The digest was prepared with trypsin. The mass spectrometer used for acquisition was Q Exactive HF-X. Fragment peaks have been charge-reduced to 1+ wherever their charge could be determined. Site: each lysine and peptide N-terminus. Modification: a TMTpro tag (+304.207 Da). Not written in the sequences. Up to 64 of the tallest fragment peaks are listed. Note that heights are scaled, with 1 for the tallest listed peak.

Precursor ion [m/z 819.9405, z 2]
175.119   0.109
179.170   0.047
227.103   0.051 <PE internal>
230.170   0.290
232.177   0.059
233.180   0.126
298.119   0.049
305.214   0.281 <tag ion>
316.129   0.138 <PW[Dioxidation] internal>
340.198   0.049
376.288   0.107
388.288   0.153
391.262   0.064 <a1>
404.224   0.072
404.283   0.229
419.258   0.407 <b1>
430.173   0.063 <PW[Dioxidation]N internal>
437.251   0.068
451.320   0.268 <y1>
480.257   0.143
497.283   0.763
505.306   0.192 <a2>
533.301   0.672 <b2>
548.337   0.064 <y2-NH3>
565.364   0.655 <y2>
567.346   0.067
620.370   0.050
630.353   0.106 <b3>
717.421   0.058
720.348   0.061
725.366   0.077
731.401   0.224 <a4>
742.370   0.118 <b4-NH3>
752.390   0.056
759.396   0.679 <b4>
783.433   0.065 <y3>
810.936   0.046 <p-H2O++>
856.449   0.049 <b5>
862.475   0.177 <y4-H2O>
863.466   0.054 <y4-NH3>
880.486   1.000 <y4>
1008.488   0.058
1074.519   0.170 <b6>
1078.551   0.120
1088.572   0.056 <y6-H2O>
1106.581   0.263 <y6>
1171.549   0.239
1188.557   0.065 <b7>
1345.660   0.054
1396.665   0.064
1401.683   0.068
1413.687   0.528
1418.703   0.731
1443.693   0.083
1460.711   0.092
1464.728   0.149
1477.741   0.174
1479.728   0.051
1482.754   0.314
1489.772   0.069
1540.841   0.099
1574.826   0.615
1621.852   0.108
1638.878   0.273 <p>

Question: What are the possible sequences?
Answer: NNPEPW[Dioxidation]NK
Certainty: 90%